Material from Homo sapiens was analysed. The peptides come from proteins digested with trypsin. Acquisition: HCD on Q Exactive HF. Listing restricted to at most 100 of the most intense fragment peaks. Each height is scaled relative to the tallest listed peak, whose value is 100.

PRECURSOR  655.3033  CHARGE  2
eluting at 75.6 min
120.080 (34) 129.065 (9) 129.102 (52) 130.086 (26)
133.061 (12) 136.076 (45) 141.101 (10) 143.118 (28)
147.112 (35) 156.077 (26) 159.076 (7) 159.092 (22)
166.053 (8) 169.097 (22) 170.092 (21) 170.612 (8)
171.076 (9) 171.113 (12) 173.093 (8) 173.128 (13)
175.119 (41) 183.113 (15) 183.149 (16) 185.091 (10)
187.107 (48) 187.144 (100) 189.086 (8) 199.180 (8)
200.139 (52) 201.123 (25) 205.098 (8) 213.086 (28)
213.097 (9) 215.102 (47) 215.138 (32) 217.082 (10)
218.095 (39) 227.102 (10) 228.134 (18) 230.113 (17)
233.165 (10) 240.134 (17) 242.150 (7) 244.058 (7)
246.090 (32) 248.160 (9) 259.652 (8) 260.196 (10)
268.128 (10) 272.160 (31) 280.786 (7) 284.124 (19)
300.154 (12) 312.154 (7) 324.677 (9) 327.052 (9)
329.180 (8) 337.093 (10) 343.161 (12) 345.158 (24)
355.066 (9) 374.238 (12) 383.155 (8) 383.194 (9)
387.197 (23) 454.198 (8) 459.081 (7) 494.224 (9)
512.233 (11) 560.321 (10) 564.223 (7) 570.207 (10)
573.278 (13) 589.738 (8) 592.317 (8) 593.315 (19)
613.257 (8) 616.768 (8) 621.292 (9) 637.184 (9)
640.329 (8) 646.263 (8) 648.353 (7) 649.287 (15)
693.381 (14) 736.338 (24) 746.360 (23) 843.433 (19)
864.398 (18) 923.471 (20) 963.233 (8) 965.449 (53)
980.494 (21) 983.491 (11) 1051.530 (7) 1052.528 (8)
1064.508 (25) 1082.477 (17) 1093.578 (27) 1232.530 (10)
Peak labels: 136.076 -> immonium Y, 159.092 -> immonium W, 175.119 -> y1, 218.095 -> a2, 246.090 -> b2, 329.180 -> internal VTQ, 345.158 -> b3, 387.197 -> y3, 573.278 -> y4, 736.338 -> y5, 864.398 -> y6, 965.449 -> y7, 1064.508 -> y8
Rank 1: NMVTQYWPDR
Confidence: confident, 99%
Modifications: none | Molecular formula: C58H84N16O17S | Monoisotopic mass: 1308.5921 Da | Precursor mass error: -0.0 ppm | Source protein: Importin-8 (IPO8, O15397) | Location: 62-71 | Protein's organism: Homo sapiens | Precursor neutral mass: 1308.592 Da